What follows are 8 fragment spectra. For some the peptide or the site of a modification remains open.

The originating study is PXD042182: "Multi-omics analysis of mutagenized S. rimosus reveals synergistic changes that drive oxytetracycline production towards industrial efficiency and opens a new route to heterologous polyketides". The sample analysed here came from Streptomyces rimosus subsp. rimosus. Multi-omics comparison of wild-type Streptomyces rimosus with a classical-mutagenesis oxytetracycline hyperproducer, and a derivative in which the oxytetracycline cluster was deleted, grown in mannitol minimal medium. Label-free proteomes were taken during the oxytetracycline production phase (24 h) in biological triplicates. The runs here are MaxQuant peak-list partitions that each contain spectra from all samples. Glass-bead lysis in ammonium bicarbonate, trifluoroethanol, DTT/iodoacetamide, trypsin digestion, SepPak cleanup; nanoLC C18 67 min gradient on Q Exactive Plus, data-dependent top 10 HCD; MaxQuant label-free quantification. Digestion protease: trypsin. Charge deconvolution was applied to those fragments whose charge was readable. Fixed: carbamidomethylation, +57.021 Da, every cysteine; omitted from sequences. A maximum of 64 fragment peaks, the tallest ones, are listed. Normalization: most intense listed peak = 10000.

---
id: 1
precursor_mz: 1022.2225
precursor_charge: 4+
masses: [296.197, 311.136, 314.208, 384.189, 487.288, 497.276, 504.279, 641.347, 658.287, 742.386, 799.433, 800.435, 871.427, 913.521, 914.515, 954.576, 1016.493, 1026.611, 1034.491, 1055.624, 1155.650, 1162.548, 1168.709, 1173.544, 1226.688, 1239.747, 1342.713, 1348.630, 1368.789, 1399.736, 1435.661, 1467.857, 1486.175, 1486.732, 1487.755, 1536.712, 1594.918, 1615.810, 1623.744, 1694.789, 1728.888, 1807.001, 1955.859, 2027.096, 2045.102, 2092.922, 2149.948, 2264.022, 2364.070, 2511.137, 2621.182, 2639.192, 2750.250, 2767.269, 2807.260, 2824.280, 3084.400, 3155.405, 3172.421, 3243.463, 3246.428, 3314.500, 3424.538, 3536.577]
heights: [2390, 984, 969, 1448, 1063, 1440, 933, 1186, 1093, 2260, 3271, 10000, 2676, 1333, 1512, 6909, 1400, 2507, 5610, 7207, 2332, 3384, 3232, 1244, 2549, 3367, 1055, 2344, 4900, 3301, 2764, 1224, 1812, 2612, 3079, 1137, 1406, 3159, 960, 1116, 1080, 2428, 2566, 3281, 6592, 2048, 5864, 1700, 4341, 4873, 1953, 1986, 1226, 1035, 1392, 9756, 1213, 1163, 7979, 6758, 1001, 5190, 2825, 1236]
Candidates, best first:
- GSISGIEQAASNFGQQFTLGHCTASTSWQYETHEVTR, 0.99
Modifications: only the fixed ones
Elemental formula: C175H261N51O61S
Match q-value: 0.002
From protein: Uncharacterized protein (SRIMR7_42235, A0ABY3ZF05)
Assigned peaks:
m/z 384.189: b5-H2O
m/z 497.276: b6-H2O
m/z 504.279: y4
m/z 742.386: y6
m/z 871.427: y7
m/z 1034.491: y8
m/z 1162.548: y9
m/z 1173.544: y20-H2O++
m/z 1348.630: y10
m/z 1435.661: y11
m/z 1486.175: y25++
m/z 1536.712: y12
m/z 1623.744: y13
m/z 1694.789: y14
m/z 1955.859: y16
m/z 2092.922: y17
m/z 2149.948: y18
m/z 2364.070: y20
m/z 2511.137: y21
m/z 2621.182: y22-H2O
m/z 2639.192: y22
m/z 2750.250: y23-NH3
m/z 2767.269: y23
m/z 2807.260: y24-NH3
m/z 2824.280: y24
m/z 3155.405: y27-NH3
m/z 3172.421: y27
m/z 3243.463: y28
m/z 3314.500: y29
m/z 3424.538: y30-H2O

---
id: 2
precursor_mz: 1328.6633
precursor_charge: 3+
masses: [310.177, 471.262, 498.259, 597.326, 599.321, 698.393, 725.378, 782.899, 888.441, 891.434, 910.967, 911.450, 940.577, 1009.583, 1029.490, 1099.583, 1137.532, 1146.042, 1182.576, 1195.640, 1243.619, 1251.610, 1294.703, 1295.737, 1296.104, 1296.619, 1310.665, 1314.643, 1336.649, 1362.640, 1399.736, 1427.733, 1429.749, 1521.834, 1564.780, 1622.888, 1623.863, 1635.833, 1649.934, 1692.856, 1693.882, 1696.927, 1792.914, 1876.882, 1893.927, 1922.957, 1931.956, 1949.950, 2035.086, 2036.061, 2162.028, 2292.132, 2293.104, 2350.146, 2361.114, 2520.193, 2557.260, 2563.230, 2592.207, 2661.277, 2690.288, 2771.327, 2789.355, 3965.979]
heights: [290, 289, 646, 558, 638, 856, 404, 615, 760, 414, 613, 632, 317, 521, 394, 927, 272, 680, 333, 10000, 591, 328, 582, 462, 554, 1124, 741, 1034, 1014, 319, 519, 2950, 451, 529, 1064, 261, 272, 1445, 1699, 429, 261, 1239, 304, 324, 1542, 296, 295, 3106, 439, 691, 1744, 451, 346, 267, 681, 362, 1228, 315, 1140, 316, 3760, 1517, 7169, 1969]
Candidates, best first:
- EQRPQNFETLAIHAGQEPDEATGAVVPPIYQVSTYK, 0.99
Modifications: none
Elemental formula: C177H271N47O58
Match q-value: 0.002
From protein: Cystathionine gamma-synthase (metB1, A0ABY3YZB0)
Assigned peaks:
m/z 310.177: y2
m/z 471.262: internal PPIY
m/z 498.259: y4
m/z 597.326: y5
m/z 599.321: internal PPIYQ
m/z 698.393: internal PPIYQV
m/z 725.378: y6
m/z 782.899: b13++
m/z 888.441: y7
m/z 910.967: b16++
m/z 1029.490: b8
m/z 1137.532: b20-NH3++
m/z 1146.042: b20++
m/z 1195.640: y10
m/z 1243.619: b10
m/z 1251.610: b23-H2O++
m/z 1294.703: y11
m/z 1296.104: b24++
m/z 1296.619: b11-H2O
m/z 1314.643: b11
m/z 1336.649: b25-H2O++
m/z 1399.736: a12
m/z 1427.733: b12
m/z 1521.834: y14
m/z 1564.780: b13
m/z 1622.888: y15
m/z 1635.833: b14
m/z 1692.856: b15
m/z 1693.882: b15 isotope
m/z 1931.956: b17-H2O
m/z 1949.950: b17
m/z 2162.028: b19
m/z 2292.132: y21
m/z 2293.104: y21 isotope
m/z 2520.193: b23
m/z 2557.260: y24
m/z 2690.288: b25
m/z 2771.327: b26-H2O
m/z 2789.355: b26

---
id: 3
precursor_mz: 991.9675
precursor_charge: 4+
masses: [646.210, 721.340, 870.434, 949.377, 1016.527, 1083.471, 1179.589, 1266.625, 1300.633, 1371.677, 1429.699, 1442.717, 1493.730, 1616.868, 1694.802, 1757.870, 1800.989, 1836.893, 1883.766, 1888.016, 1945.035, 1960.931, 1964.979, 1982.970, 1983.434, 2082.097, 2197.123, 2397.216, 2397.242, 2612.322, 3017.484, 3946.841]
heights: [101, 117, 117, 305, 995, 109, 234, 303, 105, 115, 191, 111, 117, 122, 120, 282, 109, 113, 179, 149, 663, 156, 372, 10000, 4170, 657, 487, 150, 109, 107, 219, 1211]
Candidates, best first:
- RGCGSGSGETPCFSGASIDHGSALSPSLVTVETSRPTSR, 0.60
Assigned peaks:
m/z 949.377: b10
m/z 1616.868: y15
m/z 1800.989: y17
m/z 1883.766: b19
m/z 1888.016: y18
m/z 1945.035: y19
m/z 2082.097: y20
m/z 2197.123: y21
m/z 2397.242: y23
m/z 2612.322: y26

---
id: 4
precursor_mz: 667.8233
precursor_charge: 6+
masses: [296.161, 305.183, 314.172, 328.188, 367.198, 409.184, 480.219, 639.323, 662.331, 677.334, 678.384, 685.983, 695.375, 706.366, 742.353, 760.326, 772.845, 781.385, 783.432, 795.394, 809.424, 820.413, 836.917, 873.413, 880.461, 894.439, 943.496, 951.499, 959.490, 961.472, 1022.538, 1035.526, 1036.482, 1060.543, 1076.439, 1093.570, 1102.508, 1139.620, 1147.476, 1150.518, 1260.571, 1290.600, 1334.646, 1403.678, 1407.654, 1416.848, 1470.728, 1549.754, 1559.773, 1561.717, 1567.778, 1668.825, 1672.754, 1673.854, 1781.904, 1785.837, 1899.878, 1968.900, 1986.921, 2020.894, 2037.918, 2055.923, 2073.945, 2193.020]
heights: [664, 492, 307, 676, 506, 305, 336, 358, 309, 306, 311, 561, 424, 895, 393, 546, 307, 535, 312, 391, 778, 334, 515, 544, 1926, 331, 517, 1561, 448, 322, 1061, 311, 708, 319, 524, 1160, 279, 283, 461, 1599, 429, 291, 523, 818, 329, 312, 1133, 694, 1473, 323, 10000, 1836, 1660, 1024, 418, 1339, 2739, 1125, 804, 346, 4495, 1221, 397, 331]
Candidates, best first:
- AAEHAGDDATHAIFHQLNSSFITPFDREDIYNLASK, 0.99
Modifications: none
Elemental formula: C177H261N49O58
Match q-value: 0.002
From protein: Pit accessory protein (SRIMR7_16815, A0ABY3Z185)
Assigned peaks:
m/z 305.183: y3
m/z 409.184: b4
m/z 480.219: b5
m/z 662.331: y11++
m/z 695.375: y6
m/z 760.326: internal PFDRED
m/z 772.845: b15++
m/z 1076.439: b11
m/z 1102.508: b21-NH3++
m/z 1147.476: b12
m/z 1260.571: b13
m/z 1334.646: precursor+++
m/z 1470.728: y12
m/z 1549.754: y13-H2O
m/z 1567.778: y13
m/z 1668.825: y14
m/z 1672.754: b16
m/z 1781.904: y15
m/z 1785.837: b17
m/z 1899.878: b18
m/z 1968.900: b19-H2O
m/z 1986.921: b19
m/z 2055.923: b20-H2O
m/z 2073.945: b20

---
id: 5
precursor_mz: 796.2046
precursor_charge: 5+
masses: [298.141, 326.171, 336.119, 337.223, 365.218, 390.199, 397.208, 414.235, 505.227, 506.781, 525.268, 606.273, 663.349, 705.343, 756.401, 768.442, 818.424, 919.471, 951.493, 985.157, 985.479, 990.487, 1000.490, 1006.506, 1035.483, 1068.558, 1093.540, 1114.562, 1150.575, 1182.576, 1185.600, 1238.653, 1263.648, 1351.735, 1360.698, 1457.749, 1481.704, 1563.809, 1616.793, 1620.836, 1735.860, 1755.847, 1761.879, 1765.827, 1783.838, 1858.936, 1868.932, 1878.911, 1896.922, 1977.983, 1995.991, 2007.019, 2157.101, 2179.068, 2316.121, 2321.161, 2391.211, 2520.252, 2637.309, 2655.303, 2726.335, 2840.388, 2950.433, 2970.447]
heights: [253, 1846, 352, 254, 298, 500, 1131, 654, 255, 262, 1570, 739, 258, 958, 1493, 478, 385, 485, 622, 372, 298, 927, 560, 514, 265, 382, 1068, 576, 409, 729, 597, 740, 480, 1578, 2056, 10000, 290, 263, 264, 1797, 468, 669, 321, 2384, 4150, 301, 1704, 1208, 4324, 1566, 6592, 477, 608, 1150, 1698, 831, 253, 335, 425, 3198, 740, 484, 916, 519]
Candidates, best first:
- HPDTLVVTTADHGHSSQIVPLDAQPPGLSSTLVTDEGGK, 0.99
Modifications: none
Elemental formula: C171H274N48O61
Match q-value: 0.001
From protein: Alkaline phosphatase (phoA2, A0ABY3Z2N8)
Assigned peaks:
m/z 326.171: internal PLD
m/z 365.218: internal PPGL
m/z 390.199: y4
m/z 397.208: internal PLDA
m/z 505.227: y5
m/z 525.268: internal PLDAQ
m/z 606.273: y6
m/z 663.349: b6
m/z 705.343: y7
m/z 818.424: y8
m/z 919.471: y9
m/z 1006.506: y10
m/z 1093.540: y11
m/z 1150.575: b11
m/z 1263.648: y13
m/z 1360.698: y14
m/z 1457.749: y15
m/z 1481.704: b14
m/z 1755.847: a17
m/z 1765.827: b17-H2O
m/z 1783.838: b17
m/z 1858.936: b36++
m/z 1868.932: a18
m/z 1878.911: b18-H2O
m/z 1896.922: b18
m/z 1977.983: b19-H2O
m/z 1995.991: b19
m/z 2321.161: b22
m/z 2520.252: b24

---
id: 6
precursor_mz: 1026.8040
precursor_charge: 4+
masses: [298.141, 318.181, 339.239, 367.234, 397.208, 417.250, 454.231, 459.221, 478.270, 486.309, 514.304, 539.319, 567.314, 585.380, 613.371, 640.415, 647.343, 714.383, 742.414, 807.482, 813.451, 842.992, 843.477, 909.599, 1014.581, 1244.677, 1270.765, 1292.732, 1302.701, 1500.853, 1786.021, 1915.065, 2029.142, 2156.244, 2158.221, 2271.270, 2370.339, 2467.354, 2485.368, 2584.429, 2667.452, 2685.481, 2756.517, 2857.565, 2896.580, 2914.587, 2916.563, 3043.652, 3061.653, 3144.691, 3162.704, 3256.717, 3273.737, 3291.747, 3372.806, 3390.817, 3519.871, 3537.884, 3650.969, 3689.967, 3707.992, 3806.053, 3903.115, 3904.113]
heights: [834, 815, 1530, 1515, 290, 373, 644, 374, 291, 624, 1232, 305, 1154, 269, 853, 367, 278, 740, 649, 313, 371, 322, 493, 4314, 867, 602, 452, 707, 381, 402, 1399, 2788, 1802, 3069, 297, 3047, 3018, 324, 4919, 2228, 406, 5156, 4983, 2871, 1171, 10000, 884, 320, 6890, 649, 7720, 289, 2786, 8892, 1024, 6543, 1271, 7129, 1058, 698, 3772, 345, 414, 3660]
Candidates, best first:
- AEPVGLFVETFGTATVDVDKIETAITEVFDLRPAAIIR, 0.99
Modifications: none
Elemental formula: C187H299N45O58
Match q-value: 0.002
From protein: S-adenosylmethionine synthase (metK, A0ABY3ZBU8)
Assigned peaks:
m/z 298.141: b3
m/z 318.181: internal GLF
m/z 367.234: internal PVGL
m/z 397.208: b4
m/z 417.250: internal VGLF
m/z 454.231: b5
m/z 514.304: internal PVGLF
m/z 539.319: a6
m/z 567.314: b6
m/z 613.371: internal PVGLFV
m/z 640.415: y6
m/z 714.383: b7
m/z 742.414: y13-NH3++
m/z 813.451: b8
m/z 842.992: y15++
m/z 909.599: y8
m/z 1014.581: y18++
m/z 1270.765: y11
m/z 1292.732: y23++
m/z 1500.853: y13
m/z 1786.021: y16
m/z 1915.065: y17
m/z 2156.244: y19
m/z 2271.270: y20
m/z 2370.339: y21
m/z 2467.354: y22-H2O
m/z 2485.368: y22
m/z 2584.429: y23
m/z 2667.452: y24-H2O
m/z 2685.481: y24
m/z 2756.517: y25
m/z 2857.565: y26
m/z 2896.580: y27-H2O
m/z 2914.587: y27
m/z 3043.652: y28-H2O
m/z 3061.653: y28
m/z 3144.691: y29-H2O
m/z 3162.704: y29
m/z 3273.737: y30-H2O
m/z 3291.747: y30
m/z 3372.806: y31-H2O
m/z 3390.817: y31
m/z 3519.871: y32-H2O
m/z 3537.884: y32
m/z 3650.969: y33
m/z 3689.967: y34-H2O
m/z 3707.992: y34
m/z 3904.113: y36

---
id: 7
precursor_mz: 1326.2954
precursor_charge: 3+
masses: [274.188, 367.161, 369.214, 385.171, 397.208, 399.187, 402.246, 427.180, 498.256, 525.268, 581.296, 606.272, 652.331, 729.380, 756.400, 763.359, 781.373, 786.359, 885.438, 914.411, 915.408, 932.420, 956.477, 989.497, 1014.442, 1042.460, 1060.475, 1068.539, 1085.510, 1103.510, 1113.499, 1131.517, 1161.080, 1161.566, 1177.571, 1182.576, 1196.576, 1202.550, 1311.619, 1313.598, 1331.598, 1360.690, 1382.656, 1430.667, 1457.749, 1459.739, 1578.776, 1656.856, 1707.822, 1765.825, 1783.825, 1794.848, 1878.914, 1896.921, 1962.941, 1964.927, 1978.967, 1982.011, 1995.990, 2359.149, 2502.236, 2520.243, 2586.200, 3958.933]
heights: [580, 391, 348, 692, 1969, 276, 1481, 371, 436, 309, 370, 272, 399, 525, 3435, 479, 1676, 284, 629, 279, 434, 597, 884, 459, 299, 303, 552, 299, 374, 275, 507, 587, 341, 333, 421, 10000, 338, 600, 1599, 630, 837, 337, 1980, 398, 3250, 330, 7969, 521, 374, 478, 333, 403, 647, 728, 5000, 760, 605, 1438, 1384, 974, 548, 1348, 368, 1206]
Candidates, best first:
- VSETVEDTAQAAEVSTPVAEPASEPVAEPEAEPAADGAVR, 0.99
Modifications: none
Elemental formula: C167H266N44O68
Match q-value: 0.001
From protein: Ribonuclease E (rne, A0ABY3Z6B9)
Assigned peaks:
m/z 274.188: y2
m/z 369.214: internal TPVA
m/z 385.171: internal EPAS
m/z 397.208: internal PVAE
m/z 399.187: b4-H2O
m/z 402.246: y4
m/z 427.180: internal AEPE
m/z 498.256: b5-H2O
m/z 581.296: internal PASEPV
m/z 756.400: y8
m/z 781.373: y16-NH3++
m/z 885.438: y9
m/z 914.411: b9-H2O
m/z 932.420: b9
m/z 956.477: y10
m/z 1042.460: b10-H2O
m/z 1060.475: b10
m/z 1103.510: a11
m/z 1113.499: b11-H2O
m/z 1131.517: b11
m/z 1182.576: y12
m/z 1202.550: b12
m/z 1311.619: y13
m/z 1313.598: b13-H2O
m/z 1331.598: b13
m/z 1382.656: y14
m/z 1430.667: b14
m/z 1578.776: y16
m/z 1707.822: y17
m/z 1794.848: y18
m/z 1962.941: y20
m/z 2359.149: y24

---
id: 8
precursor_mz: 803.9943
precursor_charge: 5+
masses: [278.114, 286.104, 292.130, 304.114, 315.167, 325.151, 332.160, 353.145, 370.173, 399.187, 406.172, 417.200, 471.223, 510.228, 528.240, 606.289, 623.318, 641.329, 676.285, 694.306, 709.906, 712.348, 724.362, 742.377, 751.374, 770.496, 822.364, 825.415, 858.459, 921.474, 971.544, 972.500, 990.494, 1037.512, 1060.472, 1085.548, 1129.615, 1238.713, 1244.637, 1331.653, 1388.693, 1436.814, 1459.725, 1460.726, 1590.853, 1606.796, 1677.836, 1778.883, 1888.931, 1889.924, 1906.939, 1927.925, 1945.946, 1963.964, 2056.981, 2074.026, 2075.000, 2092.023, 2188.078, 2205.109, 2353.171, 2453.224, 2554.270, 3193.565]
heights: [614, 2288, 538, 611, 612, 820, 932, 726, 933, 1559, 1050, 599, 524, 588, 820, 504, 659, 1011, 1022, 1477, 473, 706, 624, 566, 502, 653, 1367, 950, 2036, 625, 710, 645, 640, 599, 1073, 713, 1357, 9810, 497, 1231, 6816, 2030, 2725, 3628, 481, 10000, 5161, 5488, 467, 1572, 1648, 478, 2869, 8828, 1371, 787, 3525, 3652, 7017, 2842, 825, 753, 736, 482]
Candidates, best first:
- DTSINYQPTGSGAGITTFLQGQTAFAGSDSALKPEEVEK, 0.99
Modifications: none
Elemental formula: C174H271N45O64
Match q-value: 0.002
From protein: Phosphate-binding protein (pstS1, A0ABY3Z5U7)
Assigned peaks:
m/z 278.114: internal NY
m/z 286.104: b3-H2O
m/z 292.130: internal YQ
m/z 304.114: b3
m/z 315.167: internal SIN
m/z 399.187: b4-H2O
m/z 406.172: internal NYQ
m/z 417.200: b4
m/z 471.223: internal PTGSGA
m/z 694.306: b6
m/z 712.348: y6-H2O
m/z 822.364: b7
m/z 858.459: y7
m/z 971.544: y8
m/z 1037.512: y20-H2O++
m/z 1129.615: y10
m/z 1244.637: y11
m/z 1388.693: y13
m/z 1459.725: y14
m/z 1460.726: y14 isotope
m/z 1606.796: y15
m/z 1677.836: y16
m/z 1778.883: y17
m/z 1888.931: y18-H2O
m/z 1889.924: y18-NH3
m/z 1906.939: y18
m/z 1945.946: y19-H2O
m/z 1963.964: y19
m/z 2074.026: y20-H2O
m/z 2075.000: y20-NH3
m/z 2092.023: y20
m/z 2188.078: y21-NH3
m/z 2205.109: y21
m/z 2453.224: y23
m/z 2554.270: y24